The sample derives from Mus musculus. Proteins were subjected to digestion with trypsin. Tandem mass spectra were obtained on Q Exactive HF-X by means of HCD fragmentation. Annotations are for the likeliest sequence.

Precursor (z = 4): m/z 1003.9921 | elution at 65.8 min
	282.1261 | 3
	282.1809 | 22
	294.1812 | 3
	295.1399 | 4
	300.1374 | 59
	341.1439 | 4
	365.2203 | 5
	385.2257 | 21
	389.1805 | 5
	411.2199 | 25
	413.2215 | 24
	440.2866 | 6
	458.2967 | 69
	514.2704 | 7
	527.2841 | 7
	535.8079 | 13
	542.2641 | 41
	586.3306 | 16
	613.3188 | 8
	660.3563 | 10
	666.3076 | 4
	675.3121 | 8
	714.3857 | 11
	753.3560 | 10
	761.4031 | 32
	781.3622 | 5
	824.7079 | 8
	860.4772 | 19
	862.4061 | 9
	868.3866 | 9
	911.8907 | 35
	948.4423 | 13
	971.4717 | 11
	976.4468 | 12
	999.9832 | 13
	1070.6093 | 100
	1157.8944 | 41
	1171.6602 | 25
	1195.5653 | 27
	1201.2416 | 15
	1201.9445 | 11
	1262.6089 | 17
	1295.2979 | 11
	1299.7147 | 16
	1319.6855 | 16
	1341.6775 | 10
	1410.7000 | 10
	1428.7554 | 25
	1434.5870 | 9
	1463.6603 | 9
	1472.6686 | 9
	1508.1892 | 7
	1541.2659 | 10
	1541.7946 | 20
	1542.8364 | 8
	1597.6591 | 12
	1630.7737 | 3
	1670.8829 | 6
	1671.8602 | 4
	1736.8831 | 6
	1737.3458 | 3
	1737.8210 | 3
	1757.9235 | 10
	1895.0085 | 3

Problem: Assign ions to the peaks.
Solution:
| m/z | ion |
|---|---|
| 458.2967 | y(4) |
| 660.3563 | y(6) +SD |
| 761.4031 | y(7) +T |
| 860.4772 | y(8) +V |
| 1070.6093 | y(10) +PL |
| 535.8079 | y(10)^2+ |
| 1171.6602 | y(11) +T |
| 586.3306 | y(11)^2+ |
| 1299.7147 | y(12) +Q |
| 1428.7554 | y(13) +E |
| 1670.8829 | y(15) +EI |
| 1757.9235 | y(16) +S |
| 1341.6775 | y(25)^2+ |
| 1157.8944 | y(32)^3+ |
| 300.1374 | b(3) +MPA |
| 413.2215 | b(4) +I |
| 542.2641 | b(5) +E |
| 753.3560 | b(7) +PN |
| 666.3076 | b(12)^2+ |
| 868.3866 | b(16)^2+ |
| 824.7079 | b(23)^3+ |
| 862.4061 | b(24)^3+ +I |
| 440.2866 | y(4)-H2O |
| 282.1261 | b(3)-H2O |
| 1463.6603 | b(27)-NH3^2+ |
| 385.2257 | a(4) |
| 514.2704 | a(5) |
| 282.1809 | internal-PAI |
| 341.1439 | internal-EPN |
| 613.3188 | internal-PLVTSD |

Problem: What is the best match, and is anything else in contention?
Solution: MPAIEPNPENTHSTTDLVNGHSEIEQTPLVTSDPTLK (0.99)

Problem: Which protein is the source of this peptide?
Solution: Zinc finger protein 654 (Znf654, Q9DAU9), residues 944 to 980 (shared; other genes: 1).

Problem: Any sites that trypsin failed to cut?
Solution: No missed sites.